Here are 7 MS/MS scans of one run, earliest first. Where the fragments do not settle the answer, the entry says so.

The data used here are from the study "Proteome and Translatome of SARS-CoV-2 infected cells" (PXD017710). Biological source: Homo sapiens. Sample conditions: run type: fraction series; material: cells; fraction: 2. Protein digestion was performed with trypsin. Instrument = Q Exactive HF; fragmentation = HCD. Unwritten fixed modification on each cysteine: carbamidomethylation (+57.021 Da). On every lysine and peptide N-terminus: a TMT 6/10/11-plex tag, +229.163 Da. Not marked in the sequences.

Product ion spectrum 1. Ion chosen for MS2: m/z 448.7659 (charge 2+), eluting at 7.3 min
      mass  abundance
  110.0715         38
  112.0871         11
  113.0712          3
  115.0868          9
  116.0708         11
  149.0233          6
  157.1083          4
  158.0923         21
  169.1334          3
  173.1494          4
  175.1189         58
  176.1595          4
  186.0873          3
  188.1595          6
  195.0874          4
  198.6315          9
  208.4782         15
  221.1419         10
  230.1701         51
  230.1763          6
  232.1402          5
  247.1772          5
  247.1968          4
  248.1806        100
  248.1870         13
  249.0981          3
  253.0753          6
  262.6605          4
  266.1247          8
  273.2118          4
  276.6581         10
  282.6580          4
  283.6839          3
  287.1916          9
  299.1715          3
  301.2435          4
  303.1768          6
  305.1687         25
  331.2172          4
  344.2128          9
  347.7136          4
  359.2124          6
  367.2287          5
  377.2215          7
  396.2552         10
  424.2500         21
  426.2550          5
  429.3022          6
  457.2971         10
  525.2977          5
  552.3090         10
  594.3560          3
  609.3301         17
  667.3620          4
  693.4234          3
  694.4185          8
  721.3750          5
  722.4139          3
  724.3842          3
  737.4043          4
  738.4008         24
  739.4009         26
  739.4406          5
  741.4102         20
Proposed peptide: HGLGGAR
Estimated confidence: very low, 30%
Fragment matches: y1 at 175.12 | y3 at 303.18 | b1 at 367.23 | b2 at 424.25 | b4 at 594.36 | b6 at 722.41 | y1-H2O at 157.11 | y1-NH3 at 158.09 | a2 at 396.26 | a6 at 694.42 | internal-GGA at 186.09 | internal-LGGA at 299.17 | immonium H at 110.07 | immonium R-NH3 at 112.09 | cleaved tag at 230.17

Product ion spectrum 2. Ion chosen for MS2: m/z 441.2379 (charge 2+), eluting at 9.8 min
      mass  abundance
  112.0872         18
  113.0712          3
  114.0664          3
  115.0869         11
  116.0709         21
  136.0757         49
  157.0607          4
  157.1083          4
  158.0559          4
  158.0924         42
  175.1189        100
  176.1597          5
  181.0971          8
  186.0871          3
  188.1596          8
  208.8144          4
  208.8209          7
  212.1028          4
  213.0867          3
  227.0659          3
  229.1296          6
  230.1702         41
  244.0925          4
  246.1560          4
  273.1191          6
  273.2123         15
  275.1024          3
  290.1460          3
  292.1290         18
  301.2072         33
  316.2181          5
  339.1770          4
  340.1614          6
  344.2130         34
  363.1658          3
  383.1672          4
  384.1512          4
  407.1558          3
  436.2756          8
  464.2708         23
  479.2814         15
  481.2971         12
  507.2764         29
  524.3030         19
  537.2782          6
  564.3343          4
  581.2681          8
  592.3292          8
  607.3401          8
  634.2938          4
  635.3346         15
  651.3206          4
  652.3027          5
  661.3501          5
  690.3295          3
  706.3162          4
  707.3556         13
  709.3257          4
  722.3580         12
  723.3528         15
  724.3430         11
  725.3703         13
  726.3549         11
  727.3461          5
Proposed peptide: no peptide assigned

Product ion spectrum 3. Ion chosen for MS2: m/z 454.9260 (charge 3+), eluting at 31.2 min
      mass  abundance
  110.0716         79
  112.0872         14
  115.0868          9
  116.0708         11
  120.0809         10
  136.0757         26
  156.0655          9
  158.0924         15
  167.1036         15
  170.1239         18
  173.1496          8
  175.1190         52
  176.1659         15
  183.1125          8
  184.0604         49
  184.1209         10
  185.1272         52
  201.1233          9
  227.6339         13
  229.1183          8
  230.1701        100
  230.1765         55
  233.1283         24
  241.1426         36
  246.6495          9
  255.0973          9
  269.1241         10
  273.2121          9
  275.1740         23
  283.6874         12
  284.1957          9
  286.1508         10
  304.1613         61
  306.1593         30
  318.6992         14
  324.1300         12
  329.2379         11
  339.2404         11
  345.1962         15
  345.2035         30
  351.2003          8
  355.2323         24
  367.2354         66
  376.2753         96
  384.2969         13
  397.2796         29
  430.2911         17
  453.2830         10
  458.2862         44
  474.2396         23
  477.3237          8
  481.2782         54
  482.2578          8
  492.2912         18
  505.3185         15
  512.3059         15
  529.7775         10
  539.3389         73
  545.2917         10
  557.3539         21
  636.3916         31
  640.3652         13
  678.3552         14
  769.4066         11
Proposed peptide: unknown

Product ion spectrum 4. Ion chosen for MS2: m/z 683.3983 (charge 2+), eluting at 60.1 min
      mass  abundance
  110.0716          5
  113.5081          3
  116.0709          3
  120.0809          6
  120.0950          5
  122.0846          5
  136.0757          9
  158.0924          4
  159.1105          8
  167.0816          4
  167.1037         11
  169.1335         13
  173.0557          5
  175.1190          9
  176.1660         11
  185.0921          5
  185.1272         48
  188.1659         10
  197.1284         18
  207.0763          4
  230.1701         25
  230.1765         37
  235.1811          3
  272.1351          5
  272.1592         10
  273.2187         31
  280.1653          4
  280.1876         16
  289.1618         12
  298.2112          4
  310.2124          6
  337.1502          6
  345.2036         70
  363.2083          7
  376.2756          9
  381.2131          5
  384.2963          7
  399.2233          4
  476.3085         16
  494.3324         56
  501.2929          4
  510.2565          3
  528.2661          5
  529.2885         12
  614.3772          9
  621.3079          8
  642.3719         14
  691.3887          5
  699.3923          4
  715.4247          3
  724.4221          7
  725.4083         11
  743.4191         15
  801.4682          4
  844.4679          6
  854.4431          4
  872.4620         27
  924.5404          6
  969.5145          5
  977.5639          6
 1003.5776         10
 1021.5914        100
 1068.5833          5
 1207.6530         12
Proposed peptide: unknown

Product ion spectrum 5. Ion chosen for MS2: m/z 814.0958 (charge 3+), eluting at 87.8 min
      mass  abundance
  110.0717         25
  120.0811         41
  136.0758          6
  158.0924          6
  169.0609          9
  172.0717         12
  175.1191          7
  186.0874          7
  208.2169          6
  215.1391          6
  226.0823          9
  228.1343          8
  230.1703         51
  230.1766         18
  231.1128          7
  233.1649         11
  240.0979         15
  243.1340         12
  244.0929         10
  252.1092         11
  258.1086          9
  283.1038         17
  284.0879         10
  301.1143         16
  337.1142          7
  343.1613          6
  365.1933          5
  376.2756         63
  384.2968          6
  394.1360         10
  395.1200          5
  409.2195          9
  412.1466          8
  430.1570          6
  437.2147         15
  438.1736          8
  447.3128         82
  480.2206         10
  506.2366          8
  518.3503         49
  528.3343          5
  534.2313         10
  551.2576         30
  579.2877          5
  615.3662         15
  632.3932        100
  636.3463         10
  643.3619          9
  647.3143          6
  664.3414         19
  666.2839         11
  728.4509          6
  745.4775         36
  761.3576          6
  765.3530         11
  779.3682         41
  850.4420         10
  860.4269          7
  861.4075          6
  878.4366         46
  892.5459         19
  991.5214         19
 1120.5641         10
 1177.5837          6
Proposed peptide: unidentified

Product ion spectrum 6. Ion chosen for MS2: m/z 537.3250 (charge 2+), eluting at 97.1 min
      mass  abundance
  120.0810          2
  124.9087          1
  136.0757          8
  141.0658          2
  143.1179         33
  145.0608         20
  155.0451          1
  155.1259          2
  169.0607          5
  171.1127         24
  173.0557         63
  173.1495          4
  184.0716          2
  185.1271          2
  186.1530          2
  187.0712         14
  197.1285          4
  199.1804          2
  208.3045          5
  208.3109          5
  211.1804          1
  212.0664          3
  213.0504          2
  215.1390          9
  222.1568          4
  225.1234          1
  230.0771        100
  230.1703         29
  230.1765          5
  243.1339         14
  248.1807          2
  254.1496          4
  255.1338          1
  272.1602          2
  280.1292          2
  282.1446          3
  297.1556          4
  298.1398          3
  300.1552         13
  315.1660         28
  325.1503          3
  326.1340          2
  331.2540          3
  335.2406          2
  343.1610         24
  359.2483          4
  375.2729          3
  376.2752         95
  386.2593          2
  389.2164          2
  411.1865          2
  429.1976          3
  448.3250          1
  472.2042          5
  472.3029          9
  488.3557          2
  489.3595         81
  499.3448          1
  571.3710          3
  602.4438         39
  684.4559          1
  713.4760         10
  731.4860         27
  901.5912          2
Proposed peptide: no confident match

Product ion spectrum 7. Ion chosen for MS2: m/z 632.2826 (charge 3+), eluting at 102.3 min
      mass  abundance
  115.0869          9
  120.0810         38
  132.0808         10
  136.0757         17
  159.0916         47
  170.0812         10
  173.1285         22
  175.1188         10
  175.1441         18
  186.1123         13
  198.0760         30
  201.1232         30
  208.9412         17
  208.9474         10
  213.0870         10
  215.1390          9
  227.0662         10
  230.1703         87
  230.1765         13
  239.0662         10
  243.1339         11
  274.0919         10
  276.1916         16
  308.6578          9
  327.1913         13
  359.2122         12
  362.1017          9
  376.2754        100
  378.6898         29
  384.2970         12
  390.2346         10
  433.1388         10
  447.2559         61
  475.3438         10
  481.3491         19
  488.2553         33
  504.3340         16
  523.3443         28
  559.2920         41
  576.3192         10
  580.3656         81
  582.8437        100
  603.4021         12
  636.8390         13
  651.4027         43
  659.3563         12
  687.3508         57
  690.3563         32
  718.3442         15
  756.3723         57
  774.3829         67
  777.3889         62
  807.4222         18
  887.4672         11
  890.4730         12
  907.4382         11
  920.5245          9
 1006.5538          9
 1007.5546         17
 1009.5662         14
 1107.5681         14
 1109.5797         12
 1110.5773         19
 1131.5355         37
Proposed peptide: no reliable match
Seems to contain ions of: EEAQSLEDLAGFK (3+, m/z 632.34): y1 at 376.28 | b2 at 488.26 | y2 at 523.34 | b3 at 559.29 | y3 at 580.37 | y4 at 651.40 | b4 at 687.35 | b5 at 774.38 | b6 at 887.47 | b8 at 1131.54